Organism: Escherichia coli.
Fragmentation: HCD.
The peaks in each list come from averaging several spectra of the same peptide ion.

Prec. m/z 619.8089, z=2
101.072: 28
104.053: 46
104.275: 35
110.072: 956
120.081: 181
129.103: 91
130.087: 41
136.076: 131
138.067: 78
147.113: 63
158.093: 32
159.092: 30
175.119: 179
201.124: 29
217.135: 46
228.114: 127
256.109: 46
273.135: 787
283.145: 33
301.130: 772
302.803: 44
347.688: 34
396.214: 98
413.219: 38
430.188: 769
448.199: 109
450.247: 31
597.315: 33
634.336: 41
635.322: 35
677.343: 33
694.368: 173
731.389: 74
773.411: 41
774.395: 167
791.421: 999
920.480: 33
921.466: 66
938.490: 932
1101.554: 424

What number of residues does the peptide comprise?
Peptide length = 10 residues.

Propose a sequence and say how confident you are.
HYFPPFAGFR
P(correct): 99%

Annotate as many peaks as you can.
791.421 -> y(7) | 110.072 -> imm H | 938.490 -> y(8) | 273.135 -> a(2) | 301.130 -> b(2) | 430.188 -> b(3)-18 | 1101.554 -> y(9) | 120.081 -> imm F | 175.119 -> y(1) | 694.368 -> y(6) | 774.395 -> y(7)-17 | 136.076 -> imm Y | 448.199 -> b(3) | 396.214 -> y(7)^2 | 921.466 -> y(8)-17 | 413.219 -> internal PPFA | 347.688 -> y(6)^2 | 597.315 -> y(5) | 677.343 -> y(6)-17 | 158.093 -> y(1)-17 | 450.247 -> y(4)